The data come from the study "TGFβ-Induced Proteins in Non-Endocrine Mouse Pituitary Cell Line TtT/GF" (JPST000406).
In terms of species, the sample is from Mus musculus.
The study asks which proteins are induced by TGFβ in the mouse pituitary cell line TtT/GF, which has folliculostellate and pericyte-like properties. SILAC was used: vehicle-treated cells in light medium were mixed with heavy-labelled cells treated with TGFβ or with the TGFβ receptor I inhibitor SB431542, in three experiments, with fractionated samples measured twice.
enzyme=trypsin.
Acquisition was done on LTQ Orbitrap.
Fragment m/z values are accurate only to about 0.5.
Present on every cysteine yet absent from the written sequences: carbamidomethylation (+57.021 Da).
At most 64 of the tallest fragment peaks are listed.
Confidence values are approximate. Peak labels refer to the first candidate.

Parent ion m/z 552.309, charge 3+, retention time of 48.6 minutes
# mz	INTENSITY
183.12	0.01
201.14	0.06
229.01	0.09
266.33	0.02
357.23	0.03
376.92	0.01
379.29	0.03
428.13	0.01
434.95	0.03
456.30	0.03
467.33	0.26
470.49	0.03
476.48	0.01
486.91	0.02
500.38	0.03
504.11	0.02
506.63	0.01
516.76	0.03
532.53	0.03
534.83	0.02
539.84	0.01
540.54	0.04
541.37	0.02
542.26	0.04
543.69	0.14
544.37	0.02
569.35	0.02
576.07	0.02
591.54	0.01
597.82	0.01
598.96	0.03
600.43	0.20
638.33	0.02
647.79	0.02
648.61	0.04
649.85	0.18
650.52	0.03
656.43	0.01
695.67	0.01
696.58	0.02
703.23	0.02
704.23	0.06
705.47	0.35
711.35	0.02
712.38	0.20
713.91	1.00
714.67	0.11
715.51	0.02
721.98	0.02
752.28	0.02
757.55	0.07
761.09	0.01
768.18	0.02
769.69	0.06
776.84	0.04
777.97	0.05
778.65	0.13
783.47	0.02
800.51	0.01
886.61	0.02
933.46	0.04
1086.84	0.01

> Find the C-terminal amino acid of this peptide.
Lysine (K)

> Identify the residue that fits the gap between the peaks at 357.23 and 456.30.
The step is 99.07; valine (V) has residue mass 99.07 and matches it.

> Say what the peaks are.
{"y4": 532.53, "y6": 757.55, "y6²⁺": 379.29, "y8²⁺": 500.38, "y9²⁺": 543.69, "y10²⁺": 600.43, "y11²⁺": 649.85, "y12²⁺": 713.91, "y13²⁺": 778.65, "b3": 357.23, "b4": 456.30, "y7-H2O²⁺": 434.95, "a2": 201.14, "b2 or b4²⁺": 229.01}

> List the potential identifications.
* VEQVLSLEPQHELK[+6.0201]	very high, 99%

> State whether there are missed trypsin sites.
Zero missed sites.